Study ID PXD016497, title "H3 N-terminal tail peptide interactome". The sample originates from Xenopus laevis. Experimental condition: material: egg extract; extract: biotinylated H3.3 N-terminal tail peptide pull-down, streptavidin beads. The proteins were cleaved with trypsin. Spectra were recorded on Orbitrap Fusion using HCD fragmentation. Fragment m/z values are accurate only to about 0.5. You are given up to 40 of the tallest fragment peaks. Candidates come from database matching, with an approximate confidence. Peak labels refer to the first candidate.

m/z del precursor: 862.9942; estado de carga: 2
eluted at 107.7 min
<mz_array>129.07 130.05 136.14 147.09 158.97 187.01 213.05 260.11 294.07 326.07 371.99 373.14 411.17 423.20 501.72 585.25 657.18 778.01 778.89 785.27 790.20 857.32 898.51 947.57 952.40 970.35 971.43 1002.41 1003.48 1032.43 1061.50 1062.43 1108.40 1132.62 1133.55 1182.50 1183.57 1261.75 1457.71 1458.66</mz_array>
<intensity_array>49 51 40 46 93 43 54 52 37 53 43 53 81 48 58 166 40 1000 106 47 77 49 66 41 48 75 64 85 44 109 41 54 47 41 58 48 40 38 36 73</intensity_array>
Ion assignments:
mz,ion
147.09,y1
260.11,y2
373.14,y3
585.25,y5
785.27,y7
898.51,y8
1061.50,y9
1132.62,y10
1261.75,y11
1457.71,y13
778.01,y14^2+
129.07,y1-H2O
130.05,y1-NH3
136.14,imm Y
Likeliest peptide: GLPPVQ(+0.98)AYLSIPDIIK
How sure: 95%
Modifications: deamidation on Q6; Precursor error: -1.3 ppm; Matched intensity: 52%; Bonds covered: 11 of 15; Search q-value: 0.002; Order not fixed by the main ion series: G1-L2, P4-V5, S10-I11, P12-D13